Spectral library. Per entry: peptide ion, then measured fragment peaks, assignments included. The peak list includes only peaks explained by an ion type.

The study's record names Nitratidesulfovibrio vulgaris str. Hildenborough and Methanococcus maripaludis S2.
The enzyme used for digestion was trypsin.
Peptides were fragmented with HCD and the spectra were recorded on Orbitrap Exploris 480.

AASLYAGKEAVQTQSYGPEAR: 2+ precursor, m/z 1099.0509
175.119	18	y1
212.104	12	b3-H2O
230.115	36	b3
246.157	33	y2
315.204	17	a4
325.188	34	b4-H2O
343.198	31	b4
435.224	14	internal-ASLY
472.253	23	y4
478.266	25	a5
488.251	27	b5-H2O
506.262	35	b5
529.274	61	y5
549.303	13	a6
559.284	20	b6-H2O
577.300	24	b6
692.339	26	y6
762.417	16	b8
779.370	44	y7
782.391	17	y14++
810.906	30	y15++
846.427	32	y16++
873.458	11	b9-H2O
891.458	56	b9
907.429	29	y8
927.953	39	y17++
962.498	41	b10
1008.481	56	y9
1028.018	20	y19++
1028.513	30	y19++ 13C
1061.572	37	b11
1090.055	49	parent-H2O++
1090.544	84	parent-NH3++
1119.520	11	y10-NH3
1136.537	100	y10
1189.628	16	b12
1235.603	54	y11
1306.639	78	y12
1435.685	92	y13
1563.776	21	y14
1620.808	65	y15
1691.849	43	y16
1854.896	16	y17
Match confidence: 99%